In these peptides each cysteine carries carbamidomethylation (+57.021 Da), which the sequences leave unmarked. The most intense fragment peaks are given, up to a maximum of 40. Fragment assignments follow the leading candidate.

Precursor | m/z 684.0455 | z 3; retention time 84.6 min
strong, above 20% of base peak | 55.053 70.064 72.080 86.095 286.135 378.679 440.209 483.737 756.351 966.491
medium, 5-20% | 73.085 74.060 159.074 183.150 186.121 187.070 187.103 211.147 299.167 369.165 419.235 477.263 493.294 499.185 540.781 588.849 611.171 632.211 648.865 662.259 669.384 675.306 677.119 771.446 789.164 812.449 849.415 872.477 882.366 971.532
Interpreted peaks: 756.351 [y6] | 378.679 [y6^2] | 966.491 [y8] | 187.070 [b2] | 286.135 [b3] | 872.477 [b9] | 971.532 [b10] | 440.209 [b5-H2O] | 159.074 [a2] | 70.064 [imm(P)] | 72.080 [imm(V)] | 74.060 [imm(T)] | 86.095 [imm(L/I)] | 73.085 [imm(V) M+1]
Potential peptides: {"GEVTAIVTTVIPLPPEEER": "90%"}
Precursor mass error: +7.4 ppm
Intensity explained: 58%
Bond coverage: 6 of 18
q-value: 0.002
Source protein: ATP synthase subunit O (L484_012522, W9QMG5)
Neutral mass: 2049.115 Da

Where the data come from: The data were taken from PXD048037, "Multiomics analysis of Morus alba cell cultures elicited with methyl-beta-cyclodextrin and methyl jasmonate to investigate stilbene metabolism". Sample: Morus alba. Conditions of this sample: material: suspension culture cells; extract: total protein, phenol extraction, tryptic digest. Cleaved with trypsin. These are CID spectra acquired on 6550 iFunnel Q-TOF LC/MS.